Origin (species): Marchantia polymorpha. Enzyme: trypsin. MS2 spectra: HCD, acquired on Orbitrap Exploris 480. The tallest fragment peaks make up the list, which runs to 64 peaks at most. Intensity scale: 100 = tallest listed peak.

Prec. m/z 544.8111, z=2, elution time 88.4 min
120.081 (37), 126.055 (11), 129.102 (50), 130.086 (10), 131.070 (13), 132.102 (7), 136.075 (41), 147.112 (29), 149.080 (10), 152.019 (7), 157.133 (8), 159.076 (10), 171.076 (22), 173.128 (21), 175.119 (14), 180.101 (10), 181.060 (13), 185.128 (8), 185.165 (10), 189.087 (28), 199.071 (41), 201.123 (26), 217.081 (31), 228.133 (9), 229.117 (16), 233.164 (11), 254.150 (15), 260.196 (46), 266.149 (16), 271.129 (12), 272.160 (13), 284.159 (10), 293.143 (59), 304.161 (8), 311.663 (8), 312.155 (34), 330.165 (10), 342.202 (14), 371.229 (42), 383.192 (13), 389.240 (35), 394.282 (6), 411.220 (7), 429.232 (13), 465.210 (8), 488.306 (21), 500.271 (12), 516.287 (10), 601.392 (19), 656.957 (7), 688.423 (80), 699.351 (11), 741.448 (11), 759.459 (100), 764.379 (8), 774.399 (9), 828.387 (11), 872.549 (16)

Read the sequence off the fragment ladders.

The precursor's neutral mass is 1087.608 Da, given m/z 544.8111 and charge 2+.

y ions in order from the C-terminus, measured from water plus a proton (19.018):
y1 147.112: +128.094 = K
y2 260.196: +113.084 = L/I
y3 389.240: +129.044 = E
y4 488.306: +99.066 = V
y5 601.392: +113.086 = L/I
y6 688.423: +87.031 = S
y7 759.459: +71.036 = A
y8 872.549: +113.090 = L/I
From the last y ion to the intact peptide (MH+): 216.07 = a mass that would fit D + T, or E + S

From the N-terminus, the b series, with one proton (1.007) as its origin:
b2 217.081: +216.074 = a mass that would fit D + T, or E + S
b3 330.165: +113.084 = L/I

Combined: {216.074}LASLVELK. These steps give only the mass of each gap. L is written for L/I.

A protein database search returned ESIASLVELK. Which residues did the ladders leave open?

The gap of 216.074 is ES, calculated 216.075.
Its calculated mass is 1087.612 Da, and the precursor gives 1087.608.

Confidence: 99%
Peak annotations: y1 = 147.112, y2 = 260.196, y3 = 389.240, y4 = 488.306, y5 = 601.392, y6 = 688.423, y7 = 759.459, y8 = 872.549, b2 = 217.081, b3 = 330.165, y1-H2O = 129.102, y1-NH3 = 130.086, y3-H2O = 371.229, y7-H2O = 741.448, b2-H2O = 199.071, b3-H2O = 312.155, b4-H2O = 383.192, a2 = 189.087, int IA-CO = 157.133, int AS = 159.076, int SI-CO = 173.128, int IA = 185.128, int SI = 201.123, int VE = 229.117, int SIA-H2O = 254.150, int SIA = 272.160, int LVE = 342.202, int SLVE = 429.232